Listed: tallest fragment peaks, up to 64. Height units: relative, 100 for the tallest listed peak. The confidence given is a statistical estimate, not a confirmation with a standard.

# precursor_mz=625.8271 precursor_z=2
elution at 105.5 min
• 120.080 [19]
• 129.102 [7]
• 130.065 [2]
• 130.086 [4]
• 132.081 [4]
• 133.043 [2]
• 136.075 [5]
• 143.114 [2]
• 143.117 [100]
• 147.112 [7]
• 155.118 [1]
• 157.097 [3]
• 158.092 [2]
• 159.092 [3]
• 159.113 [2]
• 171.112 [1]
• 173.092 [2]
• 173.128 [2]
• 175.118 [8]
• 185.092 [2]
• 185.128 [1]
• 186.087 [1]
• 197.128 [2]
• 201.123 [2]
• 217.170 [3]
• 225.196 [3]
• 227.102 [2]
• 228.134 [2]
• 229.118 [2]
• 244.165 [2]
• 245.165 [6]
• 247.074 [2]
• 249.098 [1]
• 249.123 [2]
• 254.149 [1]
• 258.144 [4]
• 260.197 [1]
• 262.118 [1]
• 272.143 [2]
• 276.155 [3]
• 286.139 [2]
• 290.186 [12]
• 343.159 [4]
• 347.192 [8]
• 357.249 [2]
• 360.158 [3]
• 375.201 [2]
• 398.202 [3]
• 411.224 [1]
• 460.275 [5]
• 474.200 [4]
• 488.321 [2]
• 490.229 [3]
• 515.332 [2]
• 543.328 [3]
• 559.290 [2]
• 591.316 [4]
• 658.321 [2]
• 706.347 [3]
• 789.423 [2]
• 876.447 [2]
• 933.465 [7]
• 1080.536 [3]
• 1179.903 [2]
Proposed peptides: {"(cam)-IFGGLDMLAEK": "90%"}
Modified residues: carbamidomethylation on the N-terminus | Calculated mass: 1249.6377 Da | Precursor error: +1.6 ppm | Intensity explained: 69% | Bonds covered: 9 of 10 | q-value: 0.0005 | Organism: Homo sapiens | Precursor neutral mass: 1249.640 Da | Residues whose order the peaks leave open: G4-L5
Fragment ions:
mz,ion
120.080,F immonium
129.102,y1-H2O
130.086,y1-NH3
143.117,a1
147.112,y1
171.112,b1
185.128,LA internal
201.123,LD-CO internal
228.134,GGL internal
229.118,LD internal
247.074,DM internal
258.144,y2-H2O
262.118,FGG internal
276.155,y2
286.139,GLD internal
290.186,a2
343.159,GGLD internal
347.192,y3
360.158,LDM internal
375.201,b3
460.275,y4
591.316,y5
706.347,y6
876.447,y8
933.465,y9
1080.536,y10

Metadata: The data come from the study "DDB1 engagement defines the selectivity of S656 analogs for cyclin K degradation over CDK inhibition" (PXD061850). Sample source (organism): Homo sapiens. Sample details: strain: OCI-AML5; material: cells. Digested with trypsin. These are HCD spectra acquired on Q Exactive HF.